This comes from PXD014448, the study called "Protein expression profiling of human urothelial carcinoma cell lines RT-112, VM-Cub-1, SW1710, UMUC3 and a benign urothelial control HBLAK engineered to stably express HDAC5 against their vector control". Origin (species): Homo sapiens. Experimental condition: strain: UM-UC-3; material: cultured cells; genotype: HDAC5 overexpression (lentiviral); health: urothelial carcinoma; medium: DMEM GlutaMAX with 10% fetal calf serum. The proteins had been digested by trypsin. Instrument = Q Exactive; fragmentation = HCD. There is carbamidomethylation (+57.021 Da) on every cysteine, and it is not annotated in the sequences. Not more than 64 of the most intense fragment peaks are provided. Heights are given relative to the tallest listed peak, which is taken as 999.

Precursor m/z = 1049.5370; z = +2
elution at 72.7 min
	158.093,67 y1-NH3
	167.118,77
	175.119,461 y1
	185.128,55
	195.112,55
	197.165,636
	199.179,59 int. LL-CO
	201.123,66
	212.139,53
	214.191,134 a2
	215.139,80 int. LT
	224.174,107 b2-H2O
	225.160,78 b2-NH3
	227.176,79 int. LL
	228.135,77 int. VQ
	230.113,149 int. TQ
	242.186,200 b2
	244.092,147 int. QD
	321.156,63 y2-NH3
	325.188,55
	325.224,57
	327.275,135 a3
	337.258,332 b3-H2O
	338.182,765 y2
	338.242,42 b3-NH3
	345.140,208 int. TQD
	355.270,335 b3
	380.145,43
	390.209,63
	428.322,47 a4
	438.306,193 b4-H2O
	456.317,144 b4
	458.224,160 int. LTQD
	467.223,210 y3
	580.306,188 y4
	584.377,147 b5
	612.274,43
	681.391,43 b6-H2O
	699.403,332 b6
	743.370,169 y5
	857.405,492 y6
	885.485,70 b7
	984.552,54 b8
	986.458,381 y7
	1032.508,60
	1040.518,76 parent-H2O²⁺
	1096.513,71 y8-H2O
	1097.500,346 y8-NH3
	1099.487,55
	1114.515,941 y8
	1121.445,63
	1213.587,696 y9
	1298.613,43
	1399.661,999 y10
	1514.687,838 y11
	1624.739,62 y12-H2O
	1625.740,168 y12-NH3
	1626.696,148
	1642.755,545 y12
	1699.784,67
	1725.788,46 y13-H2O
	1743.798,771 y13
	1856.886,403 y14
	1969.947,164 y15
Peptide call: KLLTQDWVQENYLEYR
Conf.: high, 99%
Modified residues: none; Formula: C96H144N24O29; Calculated monoisotopic mass: 2097.0531 Da; Share of listed intensity explained: 88%; Measured neutral mass: 2097.059 Da; Order taken from the database: none